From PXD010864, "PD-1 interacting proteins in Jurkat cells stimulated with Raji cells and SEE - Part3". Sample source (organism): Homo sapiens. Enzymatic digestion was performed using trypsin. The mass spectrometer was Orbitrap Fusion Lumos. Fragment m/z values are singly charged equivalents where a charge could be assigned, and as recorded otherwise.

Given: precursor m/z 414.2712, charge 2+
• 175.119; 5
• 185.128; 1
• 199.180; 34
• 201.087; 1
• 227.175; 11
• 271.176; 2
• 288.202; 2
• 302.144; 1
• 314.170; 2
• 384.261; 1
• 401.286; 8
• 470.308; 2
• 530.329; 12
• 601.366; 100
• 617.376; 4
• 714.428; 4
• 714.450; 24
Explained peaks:
mz,ion
175.119,y1+
185.128,internal LA
199.180,a2+
201.087,internal AE
227.175,b2+
271.176,y2-NH3+
288.202,y2+
314.170,internal LAE
384.261,y3-NH3+
401.286,y3+
530.329,y4+
601.366,y5+
714.450,y6+
Putative IDs:
1) LLAEILR (95%)
Formula: C38H70N10O10
Calculated monoisotopic mass: 826.5276 Da
Error: +0.3 ppm
Explained intensity: 95%
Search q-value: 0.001
Residues whose order the peaks leave open: none